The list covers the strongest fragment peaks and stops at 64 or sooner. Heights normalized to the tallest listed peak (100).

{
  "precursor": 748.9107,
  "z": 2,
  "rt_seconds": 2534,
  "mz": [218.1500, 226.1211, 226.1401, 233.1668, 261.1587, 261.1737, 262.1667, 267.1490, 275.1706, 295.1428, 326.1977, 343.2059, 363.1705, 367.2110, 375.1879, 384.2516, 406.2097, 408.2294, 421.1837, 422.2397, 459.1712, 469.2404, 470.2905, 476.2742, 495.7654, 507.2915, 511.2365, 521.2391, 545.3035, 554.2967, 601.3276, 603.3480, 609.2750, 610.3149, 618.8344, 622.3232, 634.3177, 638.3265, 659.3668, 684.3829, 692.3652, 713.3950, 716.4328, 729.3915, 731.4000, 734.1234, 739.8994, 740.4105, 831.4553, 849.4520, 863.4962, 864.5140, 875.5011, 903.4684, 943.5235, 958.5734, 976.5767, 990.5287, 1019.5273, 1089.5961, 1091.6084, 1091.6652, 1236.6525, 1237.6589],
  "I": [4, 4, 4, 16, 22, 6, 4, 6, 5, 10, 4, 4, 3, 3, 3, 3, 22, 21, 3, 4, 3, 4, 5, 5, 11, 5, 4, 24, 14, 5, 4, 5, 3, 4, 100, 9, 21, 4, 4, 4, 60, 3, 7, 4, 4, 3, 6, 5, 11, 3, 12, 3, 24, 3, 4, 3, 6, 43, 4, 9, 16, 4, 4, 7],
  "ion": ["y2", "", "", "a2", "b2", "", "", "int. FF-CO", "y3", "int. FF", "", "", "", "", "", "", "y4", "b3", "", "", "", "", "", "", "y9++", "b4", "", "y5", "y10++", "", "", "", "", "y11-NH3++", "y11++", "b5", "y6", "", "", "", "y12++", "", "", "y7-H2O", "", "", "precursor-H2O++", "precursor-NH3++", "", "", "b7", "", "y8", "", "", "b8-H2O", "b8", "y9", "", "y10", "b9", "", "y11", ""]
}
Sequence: LFFVDKLIDMGAK
Probability: 99%
Calculated mass: 1495.8109 Da
Intensity explained: 76%
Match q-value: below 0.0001
Stretches of unproven order: K6-L7, A12-K13

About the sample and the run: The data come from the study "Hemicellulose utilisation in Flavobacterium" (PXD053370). The sample originates from Flavobacterium sp. F52. Experimental condition: strain: DSM2064 (UW101); material: whole cells; medium: minimal A medium with glucose. Protein cleavage by trypsin. Instrument | Orbitrap Fusion.